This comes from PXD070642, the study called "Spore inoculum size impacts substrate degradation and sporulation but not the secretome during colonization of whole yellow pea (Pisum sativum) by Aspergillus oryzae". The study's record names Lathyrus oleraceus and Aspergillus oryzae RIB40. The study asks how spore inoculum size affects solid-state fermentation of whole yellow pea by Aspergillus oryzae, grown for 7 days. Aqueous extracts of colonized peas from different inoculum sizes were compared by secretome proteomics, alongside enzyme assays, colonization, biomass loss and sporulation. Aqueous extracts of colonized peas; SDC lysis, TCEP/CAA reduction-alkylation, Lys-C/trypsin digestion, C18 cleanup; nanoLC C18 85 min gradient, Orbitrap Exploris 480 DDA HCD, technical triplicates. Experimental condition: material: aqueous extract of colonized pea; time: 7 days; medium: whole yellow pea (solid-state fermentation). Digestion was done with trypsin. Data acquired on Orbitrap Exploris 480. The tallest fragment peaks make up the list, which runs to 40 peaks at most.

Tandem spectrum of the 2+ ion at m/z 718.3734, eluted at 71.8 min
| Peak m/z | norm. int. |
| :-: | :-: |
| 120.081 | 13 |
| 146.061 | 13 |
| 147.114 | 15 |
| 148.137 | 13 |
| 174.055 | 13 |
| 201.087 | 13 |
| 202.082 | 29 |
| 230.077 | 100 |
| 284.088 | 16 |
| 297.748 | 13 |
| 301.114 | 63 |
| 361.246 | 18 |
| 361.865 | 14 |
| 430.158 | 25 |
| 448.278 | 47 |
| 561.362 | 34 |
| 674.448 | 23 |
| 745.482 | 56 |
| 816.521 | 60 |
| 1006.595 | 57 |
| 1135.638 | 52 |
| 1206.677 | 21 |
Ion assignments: 147.114: y1, 361.246: y3, 448.278: y4, 561.362: y5, 674.448: y6, 745.482: y7, 816.521: y8, 1006.595: y9, 1135.638: y10, 1206.677: y11, 230.077: b2, 301.114: b3, 430.158: b4, 284.088: b3-NH3, 202.082: a2, 201.087: internal AE
Proposed sequence: NDAEW(+3.99)AALISTIK
Assignment confidence: 90%
Modifications: oxidation to kynurenine on W5; Theoretical neutral mass: 1434.7355 Da; Matched intensity: 89%; Cleavages seen: 10 of 12; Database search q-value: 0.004; Taxon: Aspergillus oryzae; Observed mass: 1434.732 Da